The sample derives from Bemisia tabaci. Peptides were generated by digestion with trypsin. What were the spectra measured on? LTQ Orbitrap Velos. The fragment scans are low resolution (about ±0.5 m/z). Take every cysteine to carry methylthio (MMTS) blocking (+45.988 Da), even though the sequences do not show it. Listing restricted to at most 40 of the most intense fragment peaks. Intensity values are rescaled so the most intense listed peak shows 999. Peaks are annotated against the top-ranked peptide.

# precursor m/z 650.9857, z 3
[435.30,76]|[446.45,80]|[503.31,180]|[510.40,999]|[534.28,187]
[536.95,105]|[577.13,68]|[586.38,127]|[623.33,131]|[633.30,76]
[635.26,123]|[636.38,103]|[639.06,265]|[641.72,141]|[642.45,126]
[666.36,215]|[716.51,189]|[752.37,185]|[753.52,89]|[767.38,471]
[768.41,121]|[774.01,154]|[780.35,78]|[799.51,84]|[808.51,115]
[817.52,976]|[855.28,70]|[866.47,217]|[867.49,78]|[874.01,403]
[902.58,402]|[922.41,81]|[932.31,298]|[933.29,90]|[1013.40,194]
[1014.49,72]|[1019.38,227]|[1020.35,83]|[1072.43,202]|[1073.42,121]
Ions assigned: 623.33 -> y5, 752.37 -> y6 +E, 922.41 -> y8 +GI, 1019.38 -> y9 +P, 716.51 -> y13++, 774.01 -> y14++ +D, 817.52 -> y15++ +S, 874.01 -> y16++ +I, 902.58 -> y17++ +G, 932.31 -> b9, 808.51 -> y15-H2O++, 510.40 -> y9++ or y4, 753.52 -> y6 M+1, 933.29 -> b9 M+1, 1020.35 -> y9 M+1
Top candidate: FGISDSHSTPGIELYAEK (prob. 0.99)
Molecular formula: C87H131N21O30
Monoisotopic mass: 1949.9371 Da
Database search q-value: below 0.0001
Residues the ladder does not order: S6-T9, G11-I12, L14-K18